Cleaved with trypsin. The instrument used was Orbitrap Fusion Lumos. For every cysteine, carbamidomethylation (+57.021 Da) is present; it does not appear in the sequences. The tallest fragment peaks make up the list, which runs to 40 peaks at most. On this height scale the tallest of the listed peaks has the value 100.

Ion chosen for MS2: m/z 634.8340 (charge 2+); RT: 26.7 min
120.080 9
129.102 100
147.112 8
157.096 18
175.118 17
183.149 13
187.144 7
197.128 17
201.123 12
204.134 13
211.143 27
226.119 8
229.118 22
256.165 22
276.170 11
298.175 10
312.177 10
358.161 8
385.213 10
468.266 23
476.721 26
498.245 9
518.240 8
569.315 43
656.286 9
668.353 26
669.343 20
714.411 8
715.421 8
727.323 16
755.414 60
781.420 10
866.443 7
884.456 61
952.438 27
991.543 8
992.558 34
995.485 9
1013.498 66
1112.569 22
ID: GVVEESVTGVHR [very high, 99%]
PTMs: none | Formula: C53H89N17O19 | Calculated mass: 1267.6521 Da | Precursor error: +1.1 ppm | Explained intensity: 61% | Bonds covered: 8 of 11 | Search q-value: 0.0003 | Measured neutral mass: 1267.653 Da
What each peak is:
129.102 → a2
157.096 → b2
175.118 → y1
201.123 → int. VT
229.118 → int. VE
256.165 → b3
312.177 → y2
358.161 → int. VEE
468.266 → y4
498.245 → y9-H2O++
569.315 → y5
755.414 → y7
866.443 → y8-H2O
884.456 → y8
995.485 → y9-H2O
1013.498 → y9
1112.569 → y10